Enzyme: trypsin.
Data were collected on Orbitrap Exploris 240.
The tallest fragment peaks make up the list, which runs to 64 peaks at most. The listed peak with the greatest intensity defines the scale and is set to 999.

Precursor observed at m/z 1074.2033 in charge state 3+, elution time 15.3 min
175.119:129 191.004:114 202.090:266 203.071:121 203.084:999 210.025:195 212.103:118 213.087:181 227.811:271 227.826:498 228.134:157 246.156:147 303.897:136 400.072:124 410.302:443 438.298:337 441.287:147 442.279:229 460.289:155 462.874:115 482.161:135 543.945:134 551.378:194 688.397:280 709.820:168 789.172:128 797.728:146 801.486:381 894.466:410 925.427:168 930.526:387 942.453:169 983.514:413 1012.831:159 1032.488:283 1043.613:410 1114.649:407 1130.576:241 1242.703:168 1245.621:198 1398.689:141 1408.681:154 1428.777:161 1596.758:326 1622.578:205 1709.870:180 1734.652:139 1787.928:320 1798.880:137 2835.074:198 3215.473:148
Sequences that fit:
1. NLGVDTDNLYISQPDFGEQALEIVETIAR (strong, 90%)
Modified residues: none
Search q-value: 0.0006
Protein's organism: Campylobacter jejuni
Measured neutral mass: 3219.588 Da
Marked peaks: 175.12 (y_1); 246.16 (y_2); 460.29 (y_4); 688.40 (y_6); 801.49 (y_7); 930.53 (y_8); 1043.61 (y_9); 1114.65 (y_10); 1242.70 (y_11); 1428.78 (y_13); 1787.93 (y_16); 894.47 (y_16^2); 228.13 (b_2); 942.45 (b_9); 442.28 (y_4-18); 925.43 (b_9-17)